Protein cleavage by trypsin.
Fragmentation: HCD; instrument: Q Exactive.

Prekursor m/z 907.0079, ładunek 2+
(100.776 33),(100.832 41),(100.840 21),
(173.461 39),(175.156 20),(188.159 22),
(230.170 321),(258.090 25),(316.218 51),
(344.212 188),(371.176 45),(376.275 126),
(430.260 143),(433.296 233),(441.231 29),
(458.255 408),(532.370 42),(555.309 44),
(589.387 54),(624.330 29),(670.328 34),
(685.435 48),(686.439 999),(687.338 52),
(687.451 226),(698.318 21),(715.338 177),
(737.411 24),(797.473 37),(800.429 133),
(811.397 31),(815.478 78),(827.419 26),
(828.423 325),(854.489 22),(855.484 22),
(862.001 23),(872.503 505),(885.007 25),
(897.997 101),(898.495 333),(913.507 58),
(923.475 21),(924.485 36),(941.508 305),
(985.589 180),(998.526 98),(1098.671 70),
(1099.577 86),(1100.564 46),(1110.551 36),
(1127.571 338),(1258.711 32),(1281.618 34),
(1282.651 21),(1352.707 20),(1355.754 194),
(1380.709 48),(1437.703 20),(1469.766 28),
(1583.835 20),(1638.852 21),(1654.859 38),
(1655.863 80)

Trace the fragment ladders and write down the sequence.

Neutral mass 1812.001 Da (precursor m/z 907.0079, 2+).

y ions, from the C-terminus, starting at water plus a proton (19.018):
y1 376.275: +357.257 = K(+229.16)
y2 433.296: +57.021 = G
y3 532.370: +99.074 = V
y4 589.387: +57.017 = G
y5 686.439: +97.052 = P
y6 815.478: +129.039 = E
y7 872.503: +57.025 = G
y8 985.589: +113.086 = L/I
y9 1098.671: +113.082 = L/I
y10 1258.711: +160.040 = C(+57.02)
y11 1355.754: +97.043 = P
Spacing between the final y ion and MH+: 457.25 = possibly D + L/I, or E + V, or M + P, or N + N, after taking off the terminal +229.16 (order not shown)

Stepping through the b ions from the N-terminus, beginning from a proton (1.007):
b1 344.212: +343.205 = N with the terminal +229.16
b2 458.255: +114.043 = N
b3 555.309: +97.054 = P
b4 715.338: +160.029 = C(+57.02)
b5 828.423: +113.085 = L/I
b6 941.508: +113.085 = L/I
b7 998.526: +57.018 = G
b8 1127.571: +129.045 = E
b 1380.709: +253.138 = possibly P + R (order not shown)
Step from the last b ion to MH+ less water: 414.29 = possibly G + K(+229.16) (order not shown)

Sequence matched: [TMT6plex]-NNPC[Carbamidomethyl]LIGEPGVGK[TMT6plex] (theoretical mass 1811.997 Da). Telling L from I takes more than these masses.

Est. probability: 0.99
Fragment matches: 230.170 = cleaved tag | 258.090 = PC[Carbamidomethyl] internal | 316.218 = a1 | 344.212 = b1 | 371.176 = PC[Carbamidomethyl]L internal | 376.275 = y1 | 430.260 = a2 | 433.296 = y2 | 441.231 = b2-NH3 | 458.255 = b2 | 532.370 = y3 | 555.309 = b3 | 589.387 = y4 | 686.439 = y5 | 698.318 = b4-NH3 | 715.338 = b4 | 797.473 = y6-H2O | 800.429 = a5 | 811.397 = b5-NH3 | 815.478 = y6 | 828.423 = b5 | 854.489 = y7-H2O | 855.484 = y7-NH3 | 872.503 = y7 | 897.997 = prec-H2O++ | 898.495 = prec-NH3++ | 913.507 = a6 | 924.485 = b6-NH3 | 941.508 = b6 | 985.589 = y8 | 998.526 = b7 | 1098.671 = y9 | 1099.577 = a8 | 1110.551 = b8-NH3 | 1127.571 = b8 | 1258.711 = y10 | 1355.754 = y11 | 1380.709 = b11